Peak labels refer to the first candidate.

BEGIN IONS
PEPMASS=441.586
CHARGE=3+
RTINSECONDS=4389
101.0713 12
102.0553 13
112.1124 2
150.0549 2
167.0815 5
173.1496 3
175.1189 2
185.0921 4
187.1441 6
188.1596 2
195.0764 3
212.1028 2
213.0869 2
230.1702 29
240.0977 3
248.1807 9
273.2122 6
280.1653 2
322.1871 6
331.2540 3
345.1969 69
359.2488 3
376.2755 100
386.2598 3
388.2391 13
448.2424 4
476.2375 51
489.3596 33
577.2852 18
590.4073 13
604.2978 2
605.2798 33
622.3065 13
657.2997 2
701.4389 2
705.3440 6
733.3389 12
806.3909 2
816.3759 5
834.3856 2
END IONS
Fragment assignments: y1 +K[TMT6plex] at 376.2755; y2 +I at 489.3596; y3 +T at 590.4073; b1 +[TMT6plex]-N[Deamidated] at 345.1969; b2 +M at 476.2375; b3 +E at 605.2798; b4 +Q at 733.3389; b5 +T at 834.3856; y1-NH3 at 359.2488; y4-NH3 at 701.4389; b5-H2O at 816.3759; a2 at 448.2424; a3 at 577.2852; a4 at 705.3440; a5 at 806.3909; imm. Q at 101.0713; imm. E at 102.0553; cleaved tag at 230.1702
Possible identities: {"[TMT6plex]-N[Deamidated]MEQTIK[TMT6plex]": "99%"}
Chemical formula: C51[13C]8H101N11[15N]2O18S
Calculated monoisotopic mass: 1321.7317 Da
Intensity explained: 81%
Bonds covered: 6 of 6
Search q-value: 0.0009
Residues whose order the peaks leave open: none

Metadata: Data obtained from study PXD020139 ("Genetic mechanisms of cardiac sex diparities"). Species sampled: Mus musculus. Proteins were proteolysed with trypsin. Spectra from Q Exactive HF, fragmentation method HCD.